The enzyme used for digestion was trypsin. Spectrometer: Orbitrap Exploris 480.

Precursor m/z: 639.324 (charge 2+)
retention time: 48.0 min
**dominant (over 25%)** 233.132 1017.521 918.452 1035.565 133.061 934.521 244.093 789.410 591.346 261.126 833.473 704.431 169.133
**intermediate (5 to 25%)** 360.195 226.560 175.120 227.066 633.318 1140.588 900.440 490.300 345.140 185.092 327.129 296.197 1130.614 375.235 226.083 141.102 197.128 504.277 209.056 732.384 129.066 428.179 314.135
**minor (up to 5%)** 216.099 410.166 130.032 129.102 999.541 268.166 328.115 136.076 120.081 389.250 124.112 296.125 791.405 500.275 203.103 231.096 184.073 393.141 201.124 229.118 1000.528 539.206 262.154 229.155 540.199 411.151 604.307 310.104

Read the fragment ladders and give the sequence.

The precursor has m/z 639.324 and charge 2+, which gives a neutral mass of 1276.633 Da.

For the y series, read from the C-terminus and start from water plus a proton (19.018):
y1 175.120: +156.102 = R
y2 262.154: +87.034 = S
y3 375.235: +113.081 = L/I
y4 504.277: +129.042 = E
y5 633.318: +129.041 = E
y6 732.384: +99.066 = V
y7 789.410: +57.026 = G
y8 918.452: +129.042 = E
y9 1017.521: +99.069 = V
y10 1130.614: +113.093 = L/I
Last y ion to whole peptide (MH+): 147.03 = M(+15.99)

b series, reading in from the N-terminus, initial value a proton (1.007):
b2 261.126: +260.119 = a mass that would fit L/I + M(+15.99), or P + Y
b3 360.195: +99.069 = V

The assignment is M[Oxidation]IVEGVEEISR, and calculation gives its mass as 1276.633 Da. Telling L from I takes more than these masses.

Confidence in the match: 99%
Explained peaks:
m/z 175.120: y1
m/z 197.128: b2-CH4SO
m/z 201.124: int. IS
m/z 229.118: int. VE
m/z 233.132: a2
m/z 261.126: b2
m/z 262.154: y2
m/z 296.197: b3-CH4SO
m/z 360.195: b3
m/z 375.235: y3
m/z 504.277: y4
m/z 633.318: y5
m/z 732.384: y6
m/z 789.410: y7
m/z 900.440: y8-H2O
m/z 918.452: y8
m/z 1017.521: y9
m/z 1130.614: y10
Probable second peptide in the scan: DQTTEITTTLR, 2+, precursor 639.83. Ions: b2 244.093, b3 345.140, y3 389.250, y4 490.300, y5 591.346, y6 704.431, y7 833.473, y8 934.521, y9 1035.565